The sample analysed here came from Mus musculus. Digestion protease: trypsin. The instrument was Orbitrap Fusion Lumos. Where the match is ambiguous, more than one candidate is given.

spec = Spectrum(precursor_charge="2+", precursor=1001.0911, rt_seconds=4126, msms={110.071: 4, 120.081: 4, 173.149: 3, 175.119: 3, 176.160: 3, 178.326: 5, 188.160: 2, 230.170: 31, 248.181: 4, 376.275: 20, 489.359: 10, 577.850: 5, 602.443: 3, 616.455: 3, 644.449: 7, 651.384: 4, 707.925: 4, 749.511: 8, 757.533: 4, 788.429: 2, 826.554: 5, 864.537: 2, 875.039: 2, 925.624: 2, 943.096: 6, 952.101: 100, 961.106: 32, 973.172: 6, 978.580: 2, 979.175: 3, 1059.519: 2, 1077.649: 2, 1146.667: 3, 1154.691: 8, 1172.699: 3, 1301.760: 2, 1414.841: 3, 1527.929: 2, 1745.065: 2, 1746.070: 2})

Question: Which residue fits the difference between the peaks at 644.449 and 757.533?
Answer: For a gap of 113.084, the match is leucine or isoleucine (L/I), with residue mass 113.084.

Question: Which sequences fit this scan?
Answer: (tmt)-GK(tmt)IS(ph)VNDFIIK(tmt), 0.99

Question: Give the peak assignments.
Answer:
376.275 → y1+
489.359 → y2+
602.443 → y3+
749.511 → y4+
864.537 → y5+
978.580 → y6+
1077.649 → y7+
644.449 → b2+
757.533 → b3+
1146.667 → y8-H3PO4+
826.554 → b4-H3PO4+
925.624 → b5-H3PO4+
1154.691 → b7-H3PO4+
577.850 → b7-H3PO4++
1301.760 → b8-H3PO4+
651.384 → b8-H3PO4++
1414.841 → b9-H3PO4+
707.925 → b9-H3PO4++
1527.929 → b10-H3PO4+
616.455 → a2+
952.101 → prec-H3PO4++
120.081 → imm(F)
230.170 → whole tag